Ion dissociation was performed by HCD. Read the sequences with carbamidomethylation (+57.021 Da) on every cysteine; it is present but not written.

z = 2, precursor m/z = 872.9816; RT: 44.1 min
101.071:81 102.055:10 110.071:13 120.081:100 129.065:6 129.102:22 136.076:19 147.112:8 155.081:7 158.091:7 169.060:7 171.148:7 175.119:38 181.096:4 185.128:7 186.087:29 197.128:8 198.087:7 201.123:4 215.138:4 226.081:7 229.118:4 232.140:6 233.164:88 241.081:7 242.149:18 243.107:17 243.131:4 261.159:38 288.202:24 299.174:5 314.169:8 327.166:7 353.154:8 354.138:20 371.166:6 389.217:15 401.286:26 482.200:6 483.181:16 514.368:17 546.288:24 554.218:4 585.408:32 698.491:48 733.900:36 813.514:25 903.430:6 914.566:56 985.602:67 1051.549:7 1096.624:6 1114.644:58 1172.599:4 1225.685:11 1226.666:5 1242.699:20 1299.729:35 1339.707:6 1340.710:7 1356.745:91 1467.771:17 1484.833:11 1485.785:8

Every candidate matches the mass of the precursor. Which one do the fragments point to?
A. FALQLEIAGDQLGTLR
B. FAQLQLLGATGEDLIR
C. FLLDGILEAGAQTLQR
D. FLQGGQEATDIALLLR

Answer: D (FLQGGQEATDIALLLR). The number of matched b and y ions is 2 for A, 3 for B, 4 for C and 15 for D.

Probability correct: 99%
Peak identities:
120.081 F immonium
1356.745 y13
233.164 a2
101.071 Q immonium
985.602 y9
1114.644 y10
914.566 y8
698.491 y6
261.159 b2
175.119 y1
733.900 y14-H2O++
1299.729 y12
585.408 y5
186.087 int QG
401.286 y3
813.514 y7
288.202 y2
1242.699 y11
242.149 int LQ
1467.771 y14-NH3
243.107 int QGG
514.368 y4
389.217 b3
1225.685 y11-NH3
102.055 E immonium
158.091 y1-NH3
1340.710 y13-NH3 isotope
185.128 int IA
1339.707 y13-NH3
371.166 int QGGQ
1096.624 y10-H2O
201.123 int DI-CO
229.118 int DI